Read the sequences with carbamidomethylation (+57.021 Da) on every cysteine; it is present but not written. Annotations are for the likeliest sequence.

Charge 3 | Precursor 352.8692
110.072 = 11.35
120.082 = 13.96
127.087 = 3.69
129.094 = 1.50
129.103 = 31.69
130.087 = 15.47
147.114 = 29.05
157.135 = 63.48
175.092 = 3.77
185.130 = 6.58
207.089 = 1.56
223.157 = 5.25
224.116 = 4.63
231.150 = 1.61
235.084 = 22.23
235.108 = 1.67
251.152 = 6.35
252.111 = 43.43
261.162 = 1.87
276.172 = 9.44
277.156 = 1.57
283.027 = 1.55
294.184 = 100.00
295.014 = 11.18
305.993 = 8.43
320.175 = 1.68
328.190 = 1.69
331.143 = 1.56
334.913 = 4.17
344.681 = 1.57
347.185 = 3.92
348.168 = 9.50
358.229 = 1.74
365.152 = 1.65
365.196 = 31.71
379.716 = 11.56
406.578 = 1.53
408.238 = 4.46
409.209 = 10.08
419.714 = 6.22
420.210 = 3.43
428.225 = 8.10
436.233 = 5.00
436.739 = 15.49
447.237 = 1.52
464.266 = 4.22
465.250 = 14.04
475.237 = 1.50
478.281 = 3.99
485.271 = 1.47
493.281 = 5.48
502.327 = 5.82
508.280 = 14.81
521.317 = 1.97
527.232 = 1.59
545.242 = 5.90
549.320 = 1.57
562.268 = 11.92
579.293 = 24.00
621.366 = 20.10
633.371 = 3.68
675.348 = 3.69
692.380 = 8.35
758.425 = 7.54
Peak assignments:
H immonium 110.072
F immonium 120.082
y1-H2O+ 129.103
y1-NH3+ 130.087
y1+ 147.114
a2+ 157.135
b2+ 185.130
HI-CO internal 223.157
NH-CO internal 224.116
HI internal 251.152
NH internal 252.111
y2-H2O+ 276.172
y2-NH3+ 277.156
y2+ 294.184
IVD internal 328.190
INH internal 365.196
y6++ 379.716
a4+ 408.238
y3+ 409.209
y7-NH3++ 428.225
b4+ 436.233
y7++ 436.739
b8-NH3++ 447.237
NHIV internal 464.266
HIVD internal 465.250
INHI internal 478.281
y8++ 493.281
y4+ 508.280
b5+ 549.320
y5+ 621.366
y6+ 758.425
Proposed peptide: AINHIVDFK, probability 0.99
Modifications: none
Elemental formula: C49H77N13O13
Bonds covered: 8 of 8
Source protein: Ribonuclease P protein subunit p30 (RPP30, P78346)
Species: Homo sapiens
Measured neutral mass: 1055.586 Da

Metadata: Origin (species): Homo sapiens. Fragmentation used: HCD.